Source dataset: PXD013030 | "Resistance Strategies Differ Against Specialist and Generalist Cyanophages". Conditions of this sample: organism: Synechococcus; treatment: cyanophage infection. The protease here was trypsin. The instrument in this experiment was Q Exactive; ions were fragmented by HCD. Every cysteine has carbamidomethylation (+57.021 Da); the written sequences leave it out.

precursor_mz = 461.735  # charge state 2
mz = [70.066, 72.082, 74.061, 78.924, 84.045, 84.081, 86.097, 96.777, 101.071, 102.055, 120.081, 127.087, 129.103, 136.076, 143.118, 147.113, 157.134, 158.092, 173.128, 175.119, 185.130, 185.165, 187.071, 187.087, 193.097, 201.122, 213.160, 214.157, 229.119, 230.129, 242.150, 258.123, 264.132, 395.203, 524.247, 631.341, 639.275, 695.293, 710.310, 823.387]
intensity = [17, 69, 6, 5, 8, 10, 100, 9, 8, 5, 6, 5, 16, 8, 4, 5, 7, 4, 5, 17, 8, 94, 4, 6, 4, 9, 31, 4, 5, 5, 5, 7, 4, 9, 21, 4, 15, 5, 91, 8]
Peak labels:
m/z 175.12: y1
m/z 395.20: y3
m/z 524.25: y4
m/z 639.28: y5
m/z 710.31: y6
m/z 823.39: y7
m/z 213.16: b2
m/z 158.09: y1-NH3
m/z 185.17: a2
m/z 157.13: internal IA-CO
m/z 185.13: internal IA
m/z 187.07: internal AD
m/z 72.08: imm(V)
m/z 84.05: imm(E-H2O)
m/z 86.10: imm(L/I)
m/z 102.06: imm(E)
m/z 136.08: imm(Y)
Call: VIADEYGR (0.99)
Mods: none
Chemical formula: C40H63N11O14
Monoisotopic mass: 921.4556 Da
Matched intensity: 76%
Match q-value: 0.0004
Order not shown by the fragments: Y6-G7